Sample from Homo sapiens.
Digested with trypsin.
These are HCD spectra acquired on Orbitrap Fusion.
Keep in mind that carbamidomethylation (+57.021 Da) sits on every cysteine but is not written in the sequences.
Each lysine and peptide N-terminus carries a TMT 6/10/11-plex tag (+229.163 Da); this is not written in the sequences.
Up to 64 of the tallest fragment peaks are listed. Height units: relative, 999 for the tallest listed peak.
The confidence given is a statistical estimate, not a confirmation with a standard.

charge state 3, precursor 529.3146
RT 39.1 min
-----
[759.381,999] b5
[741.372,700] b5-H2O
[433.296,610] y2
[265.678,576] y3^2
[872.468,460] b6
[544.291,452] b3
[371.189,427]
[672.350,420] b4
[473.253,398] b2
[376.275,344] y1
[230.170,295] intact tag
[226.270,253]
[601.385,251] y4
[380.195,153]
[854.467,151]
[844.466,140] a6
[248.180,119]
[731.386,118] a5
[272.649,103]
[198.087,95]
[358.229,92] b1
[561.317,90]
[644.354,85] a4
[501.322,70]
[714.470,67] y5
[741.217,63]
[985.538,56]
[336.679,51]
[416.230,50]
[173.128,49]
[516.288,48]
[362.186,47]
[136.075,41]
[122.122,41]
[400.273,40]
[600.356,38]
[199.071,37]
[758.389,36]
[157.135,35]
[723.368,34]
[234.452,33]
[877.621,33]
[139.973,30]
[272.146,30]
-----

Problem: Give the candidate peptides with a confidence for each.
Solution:
1. QDAQSLLAPGK	0.99

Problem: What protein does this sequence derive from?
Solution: Alpha-aminoadipic semialdehyde synthase, mitochondrial (AASS, Q9UDR5), residues 323 to 333.

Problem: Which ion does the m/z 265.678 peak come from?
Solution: Peak m/z 265.678 -> y3^2: the last 3 residues (PGK), charge 2+.